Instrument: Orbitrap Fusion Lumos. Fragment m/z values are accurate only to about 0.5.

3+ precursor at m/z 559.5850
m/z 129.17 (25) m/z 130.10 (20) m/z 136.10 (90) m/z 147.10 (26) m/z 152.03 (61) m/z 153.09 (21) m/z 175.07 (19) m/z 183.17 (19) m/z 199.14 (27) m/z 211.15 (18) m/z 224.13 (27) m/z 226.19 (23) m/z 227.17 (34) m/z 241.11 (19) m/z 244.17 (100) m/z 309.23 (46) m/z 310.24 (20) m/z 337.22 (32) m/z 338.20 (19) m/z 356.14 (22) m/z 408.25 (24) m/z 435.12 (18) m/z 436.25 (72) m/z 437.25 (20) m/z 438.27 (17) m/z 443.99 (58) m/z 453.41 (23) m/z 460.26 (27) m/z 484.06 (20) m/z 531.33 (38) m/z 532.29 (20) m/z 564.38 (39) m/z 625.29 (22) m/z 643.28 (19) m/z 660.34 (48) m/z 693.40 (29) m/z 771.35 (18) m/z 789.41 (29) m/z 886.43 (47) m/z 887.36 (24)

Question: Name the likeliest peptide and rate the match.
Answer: GS[Phospho]PIVQEPEEASEPK, 0.99

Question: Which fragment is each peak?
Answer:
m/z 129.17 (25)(y1-H2O) m/z 130.10 (20)(none) m/z 136.10 (90)(none) m/z 147.10 (26)(y1) m/z 152.03 (61)(none) m/z 153.09 (21)(none) m/z 175.07 (19)(none) m/z 183.17 (19)(none) m/z 199.14 (27)(none) m/z 211.15 (18)(none) m/z 224.13 (27)(b3-H3PO4) m/z 226.19 (23)(y2-H2O) m/z 227.17 (34)(y2-NH3) m/z 241.11 (19)(none) m/z 244.17 (100)(y2) m/z 309.23 (46)(none) m/z 310.24 (20)(none) m/z 337.22 (32)(b4-H3PO4) m/z 338.20 (19)(none) m/z 356.14 (22)(none) m/z 408.25 (24)(none) m/z 435.12 (18)(b4) m/z 436.25 (72)(b5-H3PO4) m/z 437.25 (20)(b5-H3PO4 M+1) m/z 438.27 (17)(none) m/z 443.99 (58)(y8++) m/z 453.41 (23)(none) m/z 460.26 (27)(y4) m/z 484.06 (20)(none) m/z 531.33 (38)(y5) m/z 532.29 (20)(none) m/z 564.38 (39)(b6-H3PO4) m/z 625.29 (22)(none) m/z 643.28 (19)(y6-NH3) m/z 660.34 (48)(y6) m/z 693.40 (29)(b7-H3PO4) m/z 771.35 (18)(y7-H2O) m/z 789.41 (29)(y7) m/z 886.43 (47)(y8) m/z 887.36 (24)(y8 M+1)

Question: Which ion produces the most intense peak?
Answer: That peak, m/z 244.17, is y2: the last 2 residues (PK), charge 1+.